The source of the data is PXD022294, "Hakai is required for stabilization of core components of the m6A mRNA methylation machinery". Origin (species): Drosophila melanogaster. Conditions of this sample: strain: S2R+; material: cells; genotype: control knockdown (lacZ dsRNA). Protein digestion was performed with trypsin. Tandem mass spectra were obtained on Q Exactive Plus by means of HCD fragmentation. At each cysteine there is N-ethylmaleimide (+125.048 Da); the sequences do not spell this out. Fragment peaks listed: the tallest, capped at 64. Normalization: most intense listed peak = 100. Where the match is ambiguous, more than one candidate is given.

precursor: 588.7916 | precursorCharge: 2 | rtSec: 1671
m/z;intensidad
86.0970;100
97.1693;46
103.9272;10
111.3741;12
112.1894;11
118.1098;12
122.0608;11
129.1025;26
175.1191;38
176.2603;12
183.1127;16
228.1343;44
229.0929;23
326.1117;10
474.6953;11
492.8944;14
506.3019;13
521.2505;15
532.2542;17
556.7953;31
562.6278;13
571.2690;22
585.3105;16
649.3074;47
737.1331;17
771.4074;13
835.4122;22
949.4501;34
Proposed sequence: INNSVQQAM(+15.99)R
Conf.: confident, 99%
Elemental formula: C46H81N17O17S
Calculated mass: 1175.5717 Da
Mass error: -2.6 ppm
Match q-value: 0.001
Protein match: Condensin complex subunit 1 (Cap-D2, Q9VAJ1)
Location: 134-143
Order taken from the database: S4-V5, Q7-M9
Peak assignments: y1+ 175.1191; y4+ 521.2505; y5+ 649.3074; y7+ 835.4122; y8+ 949.4501; y9++ 532.2542; b2+ 228.1343; y5-CH4SO+ 585.3105; y7-CH4SO+ 771.4074; parent-CH4SO++ 556.7953; internal NN 229.0929; immonium L/I 86.0970